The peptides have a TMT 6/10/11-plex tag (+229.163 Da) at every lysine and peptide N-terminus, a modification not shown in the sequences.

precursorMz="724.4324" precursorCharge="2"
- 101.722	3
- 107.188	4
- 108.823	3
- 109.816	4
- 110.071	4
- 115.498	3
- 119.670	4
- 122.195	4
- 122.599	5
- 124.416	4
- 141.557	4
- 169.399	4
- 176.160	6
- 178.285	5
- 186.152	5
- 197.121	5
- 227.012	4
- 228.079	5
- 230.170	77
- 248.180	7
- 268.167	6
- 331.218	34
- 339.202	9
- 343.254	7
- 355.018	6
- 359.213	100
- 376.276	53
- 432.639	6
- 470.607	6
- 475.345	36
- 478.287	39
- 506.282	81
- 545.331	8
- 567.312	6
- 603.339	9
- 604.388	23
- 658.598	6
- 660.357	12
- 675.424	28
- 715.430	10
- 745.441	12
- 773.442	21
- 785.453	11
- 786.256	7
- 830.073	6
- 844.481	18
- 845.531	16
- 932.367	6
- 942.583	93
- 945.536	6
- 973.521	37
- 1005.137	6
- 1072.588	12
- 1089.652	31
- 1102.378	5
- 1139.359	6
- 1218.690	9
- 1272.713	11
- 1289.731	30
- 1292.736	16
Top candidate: EFPGLAEVK (99%)
Chemical formula: C62[13C]8H112N12[15N]2O18
Precursor error: +1.0 ppm
Cleavages seen: 8 of 8
Stretches of unproven order: none
Peak identities:
m/z 359.213: b1
m/z 942.583: y7
m/z 506.282: b2
m/z 230.170: intact tag
m/z 376.276: y1
m/z 478.287: a2
m/z 973.521: b7
m/z 475.345: y2
m/z 331.218: a1
m/z 1089.652: y8
m/z 675.424: y4
m/z 604.388: y3
m/z 773.442: b5
m/z 844.481: b6
m/z 845.531: y6
m/z 1072.588: b8
m/z 745.441: a5
m/z 660.357: b4
m/z 715.430: p-H2O++
m/z 603.339: b3
m/z 339.202: PGLA internal
m/z 545.331: y8++
m/z 268.167: PGL internal
m/z 567.312: PGLAEV internal

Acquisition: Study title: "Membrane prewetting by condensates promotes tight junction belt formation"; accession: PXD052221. The sample was prepared from Canis lupus familiaris. The enzyme used for digestion was trypsin. The measurements were made on Orbitrap Fusion Lumos.